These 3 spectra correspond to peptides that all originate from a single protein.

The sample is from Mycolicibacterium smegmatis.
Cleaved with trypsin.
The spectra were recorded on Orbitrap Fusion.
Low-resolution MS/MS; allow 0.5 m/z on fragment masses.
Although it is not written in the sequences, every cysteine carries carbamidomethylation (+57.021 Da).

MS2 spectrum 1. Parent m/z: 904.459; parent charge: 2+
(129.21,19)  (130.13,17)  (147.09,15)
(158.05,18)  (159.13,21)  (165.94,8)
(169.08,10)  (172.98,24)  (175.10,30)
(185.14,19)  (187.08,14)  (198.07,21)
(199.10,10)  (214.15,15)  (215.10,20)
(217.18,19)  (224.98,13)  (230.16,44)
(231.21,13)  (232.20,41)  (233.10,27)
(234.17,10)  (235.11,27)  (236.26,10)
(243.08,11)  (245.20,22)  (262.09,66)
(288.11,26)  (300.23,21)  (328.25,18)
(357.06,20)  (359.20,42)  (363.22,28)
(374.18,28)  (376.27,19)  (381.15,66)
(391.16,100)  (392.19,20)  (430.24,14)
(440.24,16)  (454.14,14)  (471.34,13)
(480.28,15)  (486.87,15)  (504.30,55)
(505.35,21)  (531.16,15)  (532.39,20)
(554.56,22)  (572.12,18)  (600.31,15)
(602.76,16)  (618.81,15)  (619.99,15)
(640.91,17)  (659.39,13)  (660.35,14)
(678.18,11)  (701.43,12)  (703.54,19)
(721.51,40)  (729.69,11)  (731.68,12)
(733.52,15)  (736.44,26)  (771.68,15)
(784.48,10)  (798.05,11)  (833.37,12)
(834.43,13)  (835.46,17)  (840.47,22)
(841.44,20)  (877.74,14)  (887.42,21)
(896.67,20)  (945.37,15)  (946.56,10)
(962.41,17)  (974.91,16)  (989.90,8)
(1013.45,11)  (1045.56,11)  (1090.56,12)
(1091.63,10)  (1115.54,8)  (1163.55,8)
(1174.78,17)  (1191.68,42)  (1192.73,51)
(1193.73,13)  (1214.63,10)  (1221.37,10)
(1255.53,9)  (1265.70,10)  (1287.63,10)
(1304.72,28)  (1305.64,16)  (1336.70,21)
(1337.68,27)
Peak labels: 147.09 y1 +K, 376.27 y3 +TK, 505.35 y4 +E, 721.51 y6 +TD, 834.43 y7 +L, 1090.56 y9 +QQ, 1191.68 y10 +T, 1304.72 y11 +L, 262.09 b2 +M(ox)N, 391.16 b3 +E, 504.30 b4 +L, 245.20 b2-NH3, 374.18 b3-NH3, 600.31 b5-NH3, 701.43 b6-NH3, 363.22 a3, 392.19 b3 M+1, 1091.63 y9 M+1, 1305.64 y11 M+1
Proposed sequence: M(ox)NELLTQQLTDETKK
Posterior probability: 0.99

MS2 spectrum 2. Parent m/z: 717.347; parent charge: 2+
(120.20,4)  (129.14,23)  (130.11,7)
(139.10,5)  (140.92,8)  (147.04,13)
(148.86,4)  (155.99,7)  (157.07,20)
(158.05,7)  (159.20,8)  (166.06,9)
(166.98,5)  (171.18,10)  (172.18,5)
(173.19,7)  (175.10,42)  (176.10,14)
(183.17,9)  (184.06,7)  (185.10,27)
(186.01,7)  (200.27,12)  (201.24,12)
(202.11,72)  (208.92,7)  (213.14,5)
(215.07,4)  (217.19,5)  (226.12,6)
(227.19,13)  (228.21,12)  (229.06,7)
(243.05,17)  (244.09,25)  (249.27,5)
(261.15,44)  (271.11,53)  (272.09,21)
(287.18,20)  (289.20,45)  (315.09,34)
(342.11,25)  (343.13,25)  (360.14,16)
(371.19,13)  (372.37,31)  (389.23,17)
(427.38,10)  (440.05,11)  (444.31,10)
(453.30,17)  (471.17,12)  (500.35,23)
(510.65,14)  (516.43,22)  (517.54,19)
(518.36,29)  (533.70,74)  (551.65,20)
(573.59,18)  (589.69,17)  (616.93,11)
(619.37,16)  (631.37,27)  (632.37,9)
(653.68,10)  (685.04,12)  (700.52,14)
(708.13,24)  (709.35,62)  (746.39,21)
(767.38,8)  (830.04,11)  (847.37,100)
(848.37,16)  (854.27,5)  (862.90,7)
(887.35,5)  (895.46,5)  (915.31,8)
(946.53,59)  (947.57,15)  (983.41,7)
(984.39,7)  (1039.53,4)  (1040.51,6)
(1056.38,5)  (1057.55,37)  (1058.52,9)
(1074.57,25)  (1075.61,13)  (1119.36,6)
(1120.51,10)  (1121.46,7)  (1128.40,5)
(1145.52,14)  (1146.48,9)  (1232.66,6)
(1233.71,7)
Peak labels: 147.04 y1 +K, 389.23 y3 +QN, 518.36 y4 +E, 631.37 y5 +I, 746.39 y6 +D, 847.37 y7 +T, 946.53 y8 +V, 1074.57 y9 +Q, 1145.52 y10 +A, 573.59 y10^2, 1232.66 y11 +S, 616.93 y11^2, 202.11 b2 +SN, 289.20 b3 +S, 360.14 b4 +A, 129.14 y1-H2O, 371.19 y3-H2O, 1057.55 y9-NH3, 185.10 b2-NH3, 271.11 b3-H2O, 342.11 b4-H2O, 471.17 b5-NH3, 261.15 y2 or a3, 632.37 y5 M+1, 848.37 y7 M+1, 947.57 y8 M+1, 1058.52 y9-NH3 M+1, 1075.61 y9 M+1, 1146.48 y10 M+1
Proposed sequence: SNSAQVTDIEQNK
Posterior probability: 0.99

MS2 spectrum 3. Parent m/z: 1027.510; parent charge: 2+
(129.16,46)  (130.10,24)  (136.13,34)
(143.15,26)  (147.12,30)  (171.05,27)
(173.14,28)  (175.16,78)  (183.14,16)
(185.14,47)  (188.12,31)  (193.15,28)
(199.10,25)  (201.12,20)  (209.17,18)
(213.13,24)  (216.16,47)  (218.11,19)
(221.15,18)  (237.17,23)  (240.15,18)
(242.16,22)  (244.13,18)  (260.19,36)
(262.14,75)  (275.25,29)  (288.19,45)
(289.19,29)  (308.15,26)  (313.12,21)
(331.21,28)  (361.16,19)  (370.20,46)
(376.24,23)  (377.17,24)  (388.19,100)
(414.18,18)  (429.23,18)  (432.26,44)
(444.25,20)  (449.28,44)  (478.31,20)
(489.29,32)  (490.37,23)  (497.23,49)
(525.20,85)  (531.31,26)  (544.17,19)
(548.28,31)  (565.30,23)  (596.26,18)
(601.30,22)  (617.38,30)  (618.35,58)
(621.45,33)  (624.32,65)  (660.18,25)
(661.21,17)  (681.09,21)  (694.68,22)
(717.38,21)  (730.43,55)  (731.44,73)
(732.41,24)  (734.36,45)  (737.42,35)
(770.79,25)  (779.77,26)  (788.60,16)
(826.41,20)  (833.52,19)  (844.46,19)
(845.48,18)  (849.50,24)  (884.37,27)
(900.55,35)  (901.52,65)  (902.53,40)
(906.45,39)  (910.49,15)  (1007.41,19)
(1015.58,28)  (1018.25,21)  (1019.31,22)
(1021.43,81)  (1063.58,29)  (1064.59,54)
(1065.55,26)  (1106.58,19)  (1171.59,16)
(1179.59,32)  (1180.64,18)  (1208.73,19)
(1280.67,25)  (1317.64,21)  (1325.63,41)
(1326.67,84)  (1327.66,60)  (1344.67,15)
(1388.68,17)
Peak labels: 147.12 y1 +K, 260.19 y2 +L, 331.21 y3 +A, 478.31 y4 +F, 565.30 y5 +S, 1317.64 y11, 388.19 b3 +SYH, 525.20 b4 +H, 624.32 b5 +V, 737.42 b6 +L, 884.37 b7 +F, 621.45 b10^2 +NQD, 1388.68 b11 +F, 129.16 y1-H2O, 242.16 y2-H2O, 910.49 y8-H2O, 370.20 b3-H2O, 596.26 a5, 136.13 immonium Y
Proposed sequence: SYHHVLFNQDFTSFALK
Posterior probability: 0.99

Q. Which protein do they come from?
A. Extracellular solute-binding protein, family protein 5, putative (MSMEG_0643, A0QQ65).

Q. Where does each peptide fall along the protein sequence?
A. SNSAQVTDIEQNK (264-276), MNELLTQQLTDETKK (485-499), SYHHVLFNQDFTSFALK (535-551).

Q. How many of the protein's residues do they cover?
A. 8% of the protein: 45 of 551 residues.